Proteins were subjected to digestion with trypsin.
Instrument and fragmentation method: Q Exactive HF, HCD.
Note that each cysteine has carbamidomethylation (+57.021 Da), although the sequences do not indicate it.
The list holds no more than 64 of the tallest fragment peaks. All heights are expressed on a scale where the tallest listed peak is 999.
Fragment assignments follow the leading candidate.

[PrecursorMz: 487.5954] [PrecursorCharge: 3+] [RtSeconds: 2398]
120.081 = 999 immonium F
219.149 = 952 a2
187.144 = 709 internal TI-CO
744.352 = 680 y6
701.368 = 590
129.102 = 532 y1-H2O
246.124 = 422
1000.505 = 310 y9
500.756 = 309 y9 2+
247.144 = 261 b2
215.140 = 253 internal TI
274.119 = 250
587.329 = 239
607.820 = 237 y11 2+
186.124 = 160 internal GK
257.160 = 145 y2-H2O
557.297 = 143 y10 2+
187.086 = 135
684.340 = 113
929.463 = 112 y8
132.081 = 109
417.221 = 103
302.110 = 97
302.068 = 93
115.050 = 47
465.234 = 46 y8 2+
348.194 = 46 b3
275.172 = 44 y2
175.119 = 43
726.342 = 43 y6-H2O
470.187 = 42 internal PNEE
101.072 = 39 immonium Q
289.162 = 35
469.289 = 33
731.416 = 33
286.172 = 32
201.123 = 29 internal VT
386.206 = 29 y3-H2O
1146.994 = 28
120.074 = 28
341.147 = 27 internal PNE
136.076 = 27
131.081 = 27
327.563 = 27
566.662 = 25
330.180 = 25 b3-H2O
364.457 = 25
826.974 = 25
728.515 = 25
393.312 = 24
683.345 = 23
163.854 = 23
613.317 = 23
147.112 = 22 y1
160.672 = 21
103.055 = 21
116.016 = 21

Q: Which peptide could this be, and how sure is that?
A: FVTIAGKPNEEQK, probability 0.99

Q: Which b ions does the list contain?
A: b2 and b3.